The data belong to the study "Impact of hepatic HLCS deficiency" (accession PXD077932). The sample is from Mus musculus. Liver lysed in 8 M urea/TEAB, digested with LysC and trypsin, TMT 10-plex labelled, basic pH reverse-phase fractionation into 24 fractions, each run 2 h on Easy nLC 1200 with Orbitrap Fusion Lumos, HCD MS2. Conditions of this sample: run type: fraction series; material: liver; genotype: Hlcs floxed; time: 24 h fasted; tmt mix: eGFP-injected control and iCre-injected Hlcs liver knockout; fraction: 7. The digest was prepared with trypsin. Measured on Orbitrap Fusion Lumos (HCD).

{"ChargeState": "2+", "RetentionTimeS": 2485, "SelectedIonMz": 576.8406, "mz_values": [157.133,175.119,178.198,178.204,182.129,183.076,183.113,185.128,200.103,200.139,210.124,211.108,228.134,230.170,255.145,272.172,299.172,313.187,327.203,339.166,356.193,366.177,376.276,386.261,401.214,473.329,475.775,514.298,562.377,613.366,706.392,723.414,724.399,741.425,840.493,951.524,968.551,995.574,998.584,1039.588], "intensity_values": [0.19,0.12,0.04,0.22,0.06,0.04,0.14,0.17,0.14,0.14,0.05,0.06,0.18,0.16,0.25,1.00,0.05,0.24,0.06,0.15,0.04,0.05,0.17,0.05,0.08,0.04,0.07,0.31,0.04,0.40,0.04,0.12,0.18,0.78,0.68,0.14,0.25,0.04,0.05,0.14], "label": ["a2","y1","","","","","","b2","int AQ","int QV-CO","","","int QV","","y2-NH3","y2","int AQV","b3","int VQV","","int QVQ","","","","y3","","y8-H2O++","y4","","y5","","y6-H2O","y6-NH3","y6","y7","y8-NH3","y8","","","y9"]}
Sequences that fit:
#1 LAQVQVLEPR (prob. 99%)
Modified residues: none
Elemental formula: C51H89N15O15
Monoisotopic mass: 1151.6663 Da
Error: +0.3 ppm
Share of listed intensity explained: 81%
Bonds covered: 9 of 9
Source protein: Peroxisomal ATPase PEX6 (Pex6, Q99LC9)
Organism: Mus musculus
Neutral mass: 1151.667 Da
Order not shown by the fragments: none